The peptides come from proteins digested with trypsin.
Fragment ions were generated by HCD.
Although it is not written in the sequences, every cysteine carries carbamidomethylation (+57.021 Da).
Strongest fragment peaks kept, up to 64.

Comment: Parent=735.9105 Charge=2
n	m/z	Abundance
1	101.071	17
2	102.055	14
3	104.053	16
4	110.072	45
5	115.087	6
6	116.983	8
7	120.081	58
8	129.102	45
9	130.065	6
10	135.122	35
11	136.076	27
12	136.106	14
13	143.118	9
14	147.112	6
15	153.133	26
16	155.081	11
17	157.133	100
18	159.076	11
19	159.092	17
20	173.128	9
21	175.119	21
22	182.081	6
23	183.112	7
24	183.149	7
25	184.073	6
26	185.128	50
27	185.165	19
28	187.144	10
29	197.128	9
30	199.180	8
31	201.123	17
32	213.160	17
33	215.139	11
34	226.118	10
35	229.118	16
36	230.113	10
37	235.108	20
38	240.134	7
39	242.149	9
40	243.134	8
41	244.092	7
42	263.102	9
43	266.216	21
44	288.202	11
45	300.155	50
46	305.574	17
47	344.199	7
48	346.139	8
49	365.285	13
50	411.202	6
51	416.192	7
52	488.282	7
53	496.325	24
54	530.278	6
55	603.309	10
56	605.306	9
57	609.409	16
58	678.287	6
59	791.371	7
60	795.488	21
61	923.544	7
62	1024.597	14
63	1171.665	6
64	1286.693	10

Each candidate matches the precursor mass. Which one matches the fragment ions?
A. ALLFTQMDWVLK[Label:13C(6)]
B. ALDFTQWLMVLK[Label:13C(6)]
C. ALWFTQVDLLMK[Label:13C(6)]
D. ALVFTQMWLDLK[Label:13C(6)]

Answer B: ALDFTQWLMVLK[Label:13C(6)]. Totals of matched b and y ions: 5 for A, 12 for B, 3 for C and 4 for D.

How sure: high, 99%
Ions assigned: 101.071 -> imm Q, 104.053 -> imm M, 120.081 -> imm F, 135.122 -> y1-H2O, 136.106 -> y1-NH3, 153.133 -> y1, 157.133 -> a2, 159.092 -> imm W, 185.128 -> b2, 185.165 -> int VL-CO, 201.123 -> int LD-CO, 213.160 -> int VL, 229.118 -> int LD, 230.113 -> int TQ, 235.108 -> int DF-CO, 263.102 -> int DF, 266.216 -> y2, 300.155 -> b3, 344.199 -> int LMV, 365.285 -> y3, 416.192 -> int TQW, 496.325 -> y4, 530.278 -> int WLMV, 609.409 -> y5, 795.488 -> y6, 923.544 -> y7, 1024.597 -> y8, 1171.665 -> y9, 1286.693 -> y10